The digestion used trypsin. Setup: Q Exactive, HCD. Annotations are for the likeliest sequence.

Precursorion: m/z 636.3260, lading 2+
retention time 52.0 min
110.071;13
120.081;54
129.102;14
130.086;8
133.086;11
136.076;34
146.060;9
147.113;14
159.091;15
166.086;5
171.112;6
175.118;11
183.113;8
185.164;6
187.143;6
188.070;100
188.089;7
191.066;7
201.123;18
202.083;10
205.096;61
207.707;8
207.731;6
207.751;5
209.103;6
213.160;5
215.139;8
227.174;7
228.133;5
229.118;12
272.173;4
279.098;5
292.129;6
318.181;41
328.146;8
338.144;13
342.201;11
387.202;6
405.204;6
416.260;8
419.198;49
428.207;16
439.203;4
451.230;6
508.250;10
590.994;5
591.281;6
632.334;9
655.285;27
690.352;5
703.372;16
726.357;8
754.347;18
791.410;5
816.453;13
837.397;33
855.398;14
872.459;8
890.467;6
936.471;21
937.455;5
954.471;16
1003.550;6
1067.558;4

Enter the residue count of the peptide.
Number of residues: 11.

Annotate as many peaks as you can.
205.096: y1 +W, 318.181: y2 +L, 209.103: b2 +AH, 338.144: b3 +E, 451.230: b4 +L, 508.250: b5 +G, 655.285: b6 +M[Oxidation], 328.146: b6²⁺, 754.347: b7 +V, 855.398: b8 +T, 428.207: b8²⁺, 954.471: b9 +V, 1067.558: b10 +L, 690.352: b7-CH4SO, 837.397: b8-H2O, 419.198: b8-H2O²⁺, 890.467: b9-CH4SO, 1003.550: b10-CH4SO, 726.357: a7, 171.112: int LG, 183.113: int VT-H2O, 185.164: int VL-CO, 201.123: int VT, 213.160: int VL, 110.071: imm. H, 159.091: imm. W

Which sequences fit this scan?
AHELGM[Oxidation]VTVLW
Match confidence: 99%
Other candidates: none in contention